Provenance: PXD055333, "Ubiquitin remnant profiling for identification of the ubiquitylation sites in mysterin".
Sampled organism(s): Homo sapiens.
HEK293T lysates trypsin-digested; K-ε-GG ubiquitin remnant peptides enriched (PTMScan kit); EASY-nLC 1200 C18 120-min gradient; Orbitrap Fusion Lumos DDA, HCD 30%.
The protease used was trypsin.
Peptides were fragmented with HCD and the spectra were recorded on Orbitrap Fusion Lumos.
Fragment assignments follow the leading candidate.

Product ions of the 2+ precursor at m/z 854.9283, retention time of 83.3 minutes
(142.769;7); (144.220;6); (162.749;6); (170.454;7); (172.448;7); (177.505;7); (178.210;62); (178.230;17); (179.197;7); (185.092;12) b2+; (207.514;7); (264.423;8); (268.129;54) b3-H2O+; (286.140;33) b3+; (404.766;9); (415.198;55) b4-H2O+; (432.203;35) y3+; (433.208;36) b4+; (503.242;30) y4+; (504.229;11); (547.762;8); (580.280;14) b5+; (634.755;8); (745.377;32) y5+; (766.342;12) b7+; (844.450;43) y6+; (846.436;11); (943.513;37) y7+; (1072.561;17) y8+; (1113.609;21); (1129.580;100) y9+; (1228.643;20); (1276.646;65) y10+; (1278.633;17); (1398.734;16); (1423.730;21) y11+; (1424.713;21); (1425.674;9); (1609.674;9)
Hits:
1) [Acetyl]-AATFFGEVVK[GG]APC[Carbamidomethyl]R, 99%
PTMs: acetylation on the N-terminus, a diglycine remnant of ubiquitin on K10 and carbamidomethylation on C13
Precursor mass error: +1.0 ppm
Matched intensity: 66%
Bonds covered: 10 of 13
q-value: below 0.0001
Species: Homo sapiens
Order not fixed by the main ion series: A1-A2, P12-R14